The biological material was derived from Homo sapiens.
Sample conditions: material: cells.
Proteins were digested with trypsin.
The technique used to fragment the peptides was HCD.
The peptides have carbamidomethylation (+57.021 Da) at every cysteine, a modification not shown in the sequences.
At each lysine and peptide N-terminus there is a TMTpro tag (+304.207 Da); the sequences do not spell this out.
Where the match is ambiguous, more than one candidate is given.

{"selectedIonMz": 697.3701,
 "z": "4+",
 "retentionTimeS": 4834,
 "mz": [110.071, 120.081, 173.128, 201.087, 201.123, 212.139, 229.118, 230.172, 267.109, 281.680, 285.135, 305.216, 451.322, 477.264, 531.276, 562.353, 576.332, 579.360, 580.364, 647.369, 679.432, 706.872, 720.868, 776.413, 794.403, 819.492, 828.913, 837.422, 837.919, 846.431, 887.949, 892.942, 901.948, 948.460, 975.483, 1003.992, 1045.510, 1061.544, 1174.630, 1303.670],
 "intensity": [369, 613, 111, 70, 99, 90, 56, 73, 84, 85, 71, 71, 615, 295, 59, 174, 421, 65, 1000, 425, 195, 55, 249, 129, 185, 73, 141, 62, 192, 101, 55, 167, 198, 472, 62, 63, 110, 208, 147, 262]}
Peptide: GDVAEGDLIEHFSQFGTVEK (0.99)
Modifications: only the fixed ones; Formula: C112[13C]14H194N26[15N]4O40; Calculated monoisotopic mass: 2785.4420 Da; Precursor error: +3.3 ppm; Cleavages seen: 17 of 19; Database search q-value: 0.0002; Protein's organism: Homo sapiens; Residues whose order the peaks leave open: G1-D2, G6-D7
Assignments: 110.071 (immonium H), 120.081 (immonium F), 173.128 (internal-TV-CO), 201.087 (internal-AE), 201.123 (internal-TV), 229.118 (internal-DL), 267.109 (internal-EH), 281.680 (y2-H2O 2+), 285.135 (internal-HF), 305.216 (intact tag), 451.322 (y1), 477.264 (b2), 562.353 (y2-H2O), 576.332 (b3), 580.364 (y2), 647.369 (b4), 679.432 (y3), 720.868 (b11 2+), 776.413 (b5), 794.403 (b12 2+), 819.492 (y5-H2O), 828.913 (b13-H2O 2+), 837.919 (b13 2+), 892.942 (b14-H2O 2+), 901.948 (b14 2+), 948.460 (b7), 975.483 (b15 2+), 1003.992 (b16 2+), 1045.510 (b17-H2O 2+), 1061.544 (b8), 1174.630 (b9), 1303.670 (b10)